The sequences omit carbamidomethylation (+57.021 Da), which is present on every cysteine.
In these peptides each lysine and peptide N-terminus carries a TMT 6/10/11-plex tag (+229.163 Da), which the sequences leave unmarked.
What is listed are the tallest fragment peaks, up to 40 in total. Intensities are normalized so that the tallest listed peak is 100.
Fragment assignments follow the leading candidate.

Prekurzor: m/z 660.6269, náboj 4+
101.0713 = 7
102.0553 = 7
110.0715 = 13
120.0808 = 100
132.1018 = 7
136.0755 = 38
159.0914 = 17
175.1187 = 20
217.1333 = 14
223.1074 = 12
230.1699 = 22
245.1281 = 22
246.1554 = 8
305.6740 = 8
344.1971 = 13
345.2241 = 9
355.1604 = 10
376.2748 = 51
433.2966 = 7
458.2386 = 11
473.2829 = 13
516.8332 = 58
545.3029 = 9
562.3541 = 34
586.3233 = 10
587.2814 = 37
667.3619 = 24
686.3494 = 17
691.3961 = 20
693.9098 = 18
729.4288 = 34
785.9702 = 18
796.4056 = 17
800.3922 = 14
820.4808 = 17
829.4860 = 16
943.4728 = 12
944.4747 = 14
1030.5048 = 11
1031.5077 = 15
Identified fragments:
ion	m/z
y1	376.2748
y2	562.3541
y3	691.3961
b5^2	516.8332
b8^2	693.9098
b9^2	729.4288
b10^2	785.9702
b11^2	829.4860
b11-18^2	820.4808
int. PQE	355.1604
imm. Q	101.0713
imm. E	102.0553
imm. F	120.0808
imm. Y	136.0755
imm. W	159.0914
whole tag	230.1699
Candidate sequences:
* LNAFKPQEAISYQEWK - 99%
Mods: only the fixed ones | Theoretical neutral mass: 2638.4728 Da | Precursor error: +2.2 ppm | Share of listed intensity explained: 58% | Backbone bonds with an ion: 8 of 15 | Protein: Sulfide/dihydroorotate dehydrogenase-like FAD/NAD-binding protein (DQK91_19930, A0A6P1ZEJ7) | Observed mass: 2638.478 Da | Residues whose order the peaks leave open: L1-K5, P6-E8, Y12-Q13

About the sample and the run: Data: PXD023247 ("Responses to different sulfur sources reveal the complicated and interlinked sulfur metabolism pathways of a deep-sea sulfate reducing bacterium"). The biological material was derived from Oceanidesulfovibrio marinus. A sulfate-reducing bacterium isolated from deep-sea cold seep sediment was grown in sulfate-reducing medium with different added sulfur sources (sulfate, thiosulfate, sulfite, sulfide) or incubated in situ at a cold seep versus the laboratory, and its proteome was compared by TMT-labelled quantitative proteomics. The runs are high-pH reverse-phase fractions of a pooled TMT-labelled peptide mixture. Conditions of this sample: run type: fraction series; strain: CS1; material: cells. Peptides were produced with trypsin as the protease. Spectra were acquired by HCD fragmentation; the instrument was Q Exactive Plus.